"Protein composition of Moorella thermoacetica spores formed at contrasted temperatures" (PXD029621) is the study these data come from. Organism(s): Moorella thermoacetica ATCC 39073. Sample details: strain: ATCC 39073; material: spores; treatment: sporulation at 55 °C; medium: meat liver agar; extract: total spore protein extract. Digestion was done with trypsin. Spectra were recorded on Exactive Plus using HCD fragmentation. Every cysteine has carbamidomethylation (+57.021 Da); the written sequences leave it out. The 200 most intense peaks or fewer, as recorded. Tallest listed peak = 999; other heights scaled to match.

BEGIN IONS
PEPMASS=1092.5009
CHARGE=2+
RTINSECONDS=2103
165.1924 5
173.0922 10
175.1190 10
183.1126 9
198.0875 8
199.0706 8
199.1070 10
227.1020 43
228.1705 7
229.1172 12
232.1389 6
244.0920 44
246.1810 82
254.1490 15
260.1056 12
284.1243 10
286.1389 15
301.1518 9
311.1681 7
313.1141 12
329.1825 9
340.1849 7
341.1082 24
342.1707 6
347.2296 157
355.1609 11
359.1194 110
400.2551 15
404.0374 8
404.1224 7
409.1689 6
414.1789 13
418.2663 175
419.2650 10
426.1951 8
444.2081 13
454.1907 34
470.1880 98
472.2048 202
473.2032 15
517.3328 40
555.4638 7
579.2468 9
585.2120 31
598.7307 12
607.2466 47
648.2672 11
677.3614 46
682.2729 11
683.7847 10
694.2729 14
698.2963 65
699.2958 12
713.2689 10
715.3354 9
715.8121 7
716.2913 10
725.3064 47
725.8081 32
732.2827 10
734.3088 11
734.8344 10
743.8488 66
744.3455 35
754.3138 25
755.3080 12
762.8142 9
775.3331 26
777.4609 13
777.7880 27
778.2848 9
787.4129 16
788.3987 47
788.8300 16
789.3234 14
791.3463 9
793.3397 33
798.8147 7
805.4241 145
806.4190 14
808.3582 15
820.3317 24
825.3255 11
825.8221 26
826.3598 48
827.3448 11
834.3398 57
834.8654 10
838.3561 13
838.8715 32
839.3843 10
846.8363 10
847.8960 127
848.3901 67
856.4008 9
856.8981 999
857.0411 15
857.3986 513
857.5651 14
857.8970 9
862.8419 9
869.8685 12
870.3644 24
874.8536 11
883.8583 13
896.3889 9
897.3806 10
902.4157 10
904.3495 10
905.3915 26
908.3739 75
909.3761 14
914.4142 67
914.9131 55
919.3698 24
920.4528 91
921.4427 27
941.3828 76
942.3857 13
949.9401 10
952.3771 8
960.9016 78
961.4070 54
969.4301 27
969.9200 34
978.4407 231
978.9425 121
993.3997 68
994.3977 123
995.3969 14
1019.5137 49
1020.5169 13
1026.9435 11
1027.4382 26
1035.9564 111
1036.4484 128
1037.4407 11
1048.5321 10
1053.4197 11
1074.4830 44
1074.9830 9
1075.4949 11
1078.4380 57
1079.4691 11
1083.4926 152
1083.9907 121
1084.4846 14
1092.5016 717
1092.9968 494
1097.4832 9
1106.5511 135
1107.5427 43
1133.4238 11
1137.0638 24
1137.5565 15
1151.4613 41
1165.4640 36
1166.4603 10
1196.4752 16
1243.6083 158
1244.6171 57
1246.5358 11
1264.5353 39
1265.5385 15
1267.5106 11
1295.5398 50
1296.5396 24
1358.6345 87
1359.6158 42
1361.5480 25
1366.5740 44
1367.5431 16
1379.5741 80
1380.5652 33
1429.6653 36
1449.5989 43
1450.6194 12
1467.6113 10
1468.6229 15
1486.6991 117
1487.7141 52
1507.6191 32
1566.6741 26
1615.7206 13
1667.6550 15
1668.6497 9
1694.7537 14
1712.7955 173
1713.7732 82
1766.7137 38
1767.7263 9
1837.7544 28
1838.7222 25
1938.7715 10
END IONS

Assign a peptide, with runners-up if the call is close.
1. LDGADPEGAN[+0.9840]HSVDQCVATVK 99%

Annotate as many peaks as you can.
246.1810: y(2), 347.2296: y(3), 418.2663: y(4), 517.3328: y(5), 677.3614: y(6), 805.4241: y(7), 920.4528: y(8), 1019.5137: y(9), 1106.5511: y(10), 1243.6083: y(11), 1358.6345: y(12), 1429.6653: y(13), 715.3354: y(13)++, 1486.6991: y(14), 743.8488: y(14)++, 1615.7206: y(15), 808.3582: y(15)++, 1712.7955: y(16), 856.8981: y(16)++, 914.4142: y(17)++, 949.9401: y(18)++, 978.4407: y(19)++, 1035.9564: y(20)++, 229.1172: b(2), 286.1389: b(3), 472.2048: b(5), 698.2963: b(7), 755.3080: b(8), 826.3598: b(9), 941.3828: b(10), 1078.4380: b(11), 1165.4640: b(12), 1264.5353: b(13), 1379.5741: b(14), 1507.6191: b(15), 754.3138: b(15)++, 1667.6550: b(16), 834.3398: b(16)++, 1766.7137: b(17), 883.8583: b(17)++, 1837.7544: b(18), 919.3698: b(18)++, 1938.7715: b(19), 969.9200: b(19)++, 228.1705: y(2)-H2O, 400.2551: y(4)-H2O, 787.4129: y(7)-H2O, 788.3987: y(7)-NH3, 734.8344: y(14)-H2O++, 1694.7537: y(16)-H2O, 847.8960: y(16)-H2O++, 905.3915: y(17)-H2O++, 969.4301: y(19)-H2O++, 1026.9435: y(20)-H2O++, 1027.4382: y(20)-NH3++, 454.1907: b(5)-H2O, 1246.5358: b(13)-H2O, 1361.5480: b(14)-H2O, 825.3255: b(16)-H2O++, 825.8221: b(16)-NH3++, 874.8536: b(17)-H2O++, 960.9016: b(19)-H2O++, 444.2081: a(5), 1083.4926: prec-H2O++, 173.0922: AT internal, 199.1070: PE-CO internal, 227.1020: PE internal, 244.0920: DQ internal, 260.1056: CV internal, 284.1243: ADP internal, 355.1609: PEGA internal, 359.1194: DGAD internal, 404.1224: DQC internal, 470.1880: PEGAN[+0.9840] internal, 607.2466: PEGAN[+0.9840]H internal, 699.2958: b(7) iso1, 744.3455: y(14)++ iso1, 848.3901: y(16)-H2O++ iso1, 857.3986: y(16)++ iso1, 857.8970: y(16)++ iso2, 914.9131: y(17)++ iso1, 942.3857: b(10) iso1, 961.4070: b(19)-H2O++ iso1, 978.9425: y(19)++ iso1, 1020.5169: y(9) iso1, 1083.9907: prec-H2O++ iso1, 1084.4846: prec-H2O++ iso2, 1166.4603: b(12) iso1, 1244.6171: y(11) iso1, 1265.5385: b(13) iso1, 1487.7141: y(14) iso1, 1668.6497: b(16) iso1, 1767.7263: b(17) iso1

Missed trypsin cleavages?
Zero.